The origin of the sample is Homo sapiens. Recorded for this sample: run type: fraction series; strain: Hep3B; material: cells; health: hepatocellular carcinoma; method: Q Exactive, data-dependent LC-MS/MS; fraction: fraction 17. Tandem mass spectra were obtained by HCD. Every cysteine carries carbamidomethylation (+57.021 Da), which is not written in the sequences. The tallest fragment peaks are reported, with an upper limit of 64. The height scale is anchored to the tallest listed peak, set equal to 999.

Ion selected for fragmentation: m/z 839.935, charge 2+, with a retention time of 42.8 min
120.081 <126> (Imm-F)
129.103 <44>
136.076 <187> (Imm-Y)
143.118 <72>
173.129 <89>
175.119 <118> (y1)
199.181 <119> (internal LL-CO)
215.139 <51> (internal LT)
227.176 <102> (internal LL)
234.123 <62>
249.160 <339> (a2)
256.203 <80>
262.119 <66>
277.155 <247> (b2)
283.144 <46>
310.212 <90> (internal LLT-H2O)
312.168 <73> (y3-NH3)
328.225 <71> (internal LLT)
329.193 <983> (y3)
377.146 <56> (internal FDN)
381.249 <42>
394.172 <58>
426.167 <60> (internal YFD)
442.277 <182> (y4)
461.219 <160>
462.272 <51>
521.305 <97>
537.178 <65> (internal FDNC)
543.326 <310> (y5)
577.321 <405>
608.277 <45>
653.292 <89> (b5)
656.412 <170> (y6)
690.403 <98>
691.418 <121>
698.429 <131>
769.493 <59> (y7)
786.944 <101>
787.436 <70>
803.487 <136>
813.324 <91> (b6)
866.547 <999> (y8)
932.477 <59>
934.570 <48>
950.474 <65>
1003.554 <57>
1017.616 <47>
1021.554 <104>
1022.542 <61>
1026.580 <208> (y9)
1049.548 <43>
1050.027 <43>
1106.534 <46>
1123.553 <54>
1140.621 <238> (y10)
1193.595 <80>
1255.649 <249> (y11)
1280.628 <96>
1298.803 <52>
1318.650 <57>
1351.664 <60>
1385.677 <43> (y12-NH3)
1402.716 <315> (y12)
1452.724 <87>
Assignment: IYFDNCPLLTIPGR
Estimated probability: 99%
Calculated monoisotopic mass: 1677.8549 Da | Bond coverage: 11 of 13 | Neutral mass: 1677.855 Da | Order not fixed by the main ion series: I1-Y2, P12-G13